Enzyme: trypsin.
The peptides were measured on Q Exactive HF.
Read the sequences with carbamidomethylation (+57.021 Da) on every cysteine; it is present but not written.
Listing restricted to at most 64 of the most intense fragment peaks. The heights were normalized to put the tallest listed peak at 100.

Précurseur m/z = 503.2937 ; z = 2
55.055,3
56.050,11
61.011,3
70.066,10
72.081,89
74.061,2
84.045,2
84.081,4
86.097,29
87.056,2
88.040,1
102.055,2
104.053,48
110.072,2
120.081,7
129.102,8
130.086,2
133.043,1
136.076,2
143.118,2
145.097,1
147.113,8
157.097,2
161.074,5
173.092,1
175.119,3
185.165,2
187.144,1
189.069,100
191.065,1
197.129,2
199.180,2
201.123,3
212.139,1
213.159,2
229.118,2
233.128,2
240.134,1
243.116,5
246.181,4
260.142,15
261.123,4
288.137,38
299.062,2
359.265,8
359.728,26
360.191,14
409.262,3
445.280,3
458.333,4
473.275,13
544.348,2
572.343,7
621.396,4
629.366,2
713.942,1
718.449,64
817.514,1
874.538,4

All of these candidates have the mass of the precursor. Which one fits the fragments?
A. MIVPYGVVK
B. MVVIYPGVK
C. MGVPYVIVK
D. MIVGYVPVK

C, i.e. MGVPYVIVK. Per candidate, the matched b and y ions number 3 for A, 3 for B, 12 for C and 3 for D.

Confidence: 99%
Fragment ions: 70.07 = imm(P); 72.08 = imm(V); 84.08 = imm(K-NH3); 86.10 = imm(L/I); 104.05 = imm(M); 129.10 = y1-H2O; 130.09 = y1-NH3; 136.08 = imm(Y); 147.11 = y1; 157.10 = int(GV); 161.07 = a2; 185.17 = int(VI-CO); 189.07 = b2; 197.13 = int(VP); 213.16 = int(VI); 233.13 = int(PY-CO); 246.18 = y2; 260.14 = a3; 261.12 = int(PY); 288.14 = b3; 359.27 = y3; 359.73 = y6²⁺; 360.19 = int(VPY); 409.26 = y7²⁺; 458.33 = y4; 473.28 = int(PYVI); 572.34 = int(PYVIV); 621.40 = y5; 718.45 = y6; 817.51 = y7; 874.54 = y8